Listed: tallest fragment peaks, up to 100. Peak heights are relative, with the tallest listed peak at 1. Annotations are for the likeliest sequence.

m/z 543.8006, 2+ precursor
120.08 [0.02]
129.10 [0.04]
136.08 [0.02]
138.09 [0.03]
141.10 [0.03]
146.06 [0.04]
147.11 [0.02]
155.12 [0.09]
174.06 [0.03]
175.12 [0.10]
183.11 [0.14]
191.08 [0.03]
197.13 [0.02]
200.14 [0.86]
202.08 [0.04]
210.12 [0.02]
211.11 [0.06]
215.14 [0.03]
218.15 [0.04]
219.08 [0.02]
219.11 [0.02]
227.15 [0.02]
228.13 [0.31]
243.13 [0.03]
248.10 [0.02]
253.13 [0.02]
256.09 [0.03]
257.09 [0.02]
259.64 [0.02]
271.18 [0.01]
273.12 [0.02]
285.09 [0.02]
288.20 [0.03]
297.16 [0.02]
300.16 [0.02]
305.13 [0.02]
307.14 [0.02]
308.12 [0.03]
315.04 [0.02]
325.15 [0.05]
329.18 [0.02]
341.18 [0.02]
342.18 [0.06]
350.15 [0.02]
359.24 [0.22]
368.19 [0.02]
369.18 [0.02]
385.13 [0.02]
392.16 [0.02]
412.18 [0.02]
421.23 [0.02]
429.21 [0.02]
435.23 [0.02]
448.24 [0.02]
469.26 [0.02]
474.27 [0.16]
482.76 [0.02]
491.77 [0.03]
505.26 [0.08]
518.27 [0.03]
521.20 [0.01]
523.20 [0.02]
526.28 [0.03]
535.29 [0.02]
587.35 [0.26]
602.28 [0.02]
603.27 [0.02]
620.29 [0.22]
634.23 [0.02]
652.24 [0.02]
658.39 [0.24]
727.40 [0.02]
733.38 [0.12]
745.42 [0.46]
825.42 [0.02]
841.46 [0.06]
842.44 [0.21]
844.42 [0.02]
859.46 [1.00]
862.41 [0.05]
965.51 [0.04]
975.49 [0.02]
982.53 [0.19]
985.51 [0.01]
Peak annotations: y8 (859.46) | a2 (200.14) | y7 (745.42) | b2 (228.13) | y5 (587.35) | y6 (658.39) | y3 (359.24) | y8-NH3 (842.44) | y4 (474.27) | y1 (175.12) | b2-NH3 (211.11) | b3 (342.18) | y8-H2O (841.46) | b3-NH3 (325.15) | internal NS (202.08) | y2 (288.20) | y8-H2O²⁺ (421.23) | b4 (429.21) | internal NSA (273.12) | b4-NH3 (412.18) | precursor-NH3²⁺ (535.29) | b2-H2O (210.12) | internal ALD (300.16) | y2-NH3 (271.18)
Best hit: NLNSALDALR (near certain)
Chemical formula: C45H79N15O16
Calculated monoisotopic mass: 1085.5829 Da
Error: +3.4 ppm
Matched intensity: 67%
Backbone bonds with an ion: 8 of 9
Protein match: Neurogenin-3 (NEUROG3, Q9Y4Z2)
Location: 98-107

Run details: The sample under study is from Homo sapiens. Ions fragmented via HCD.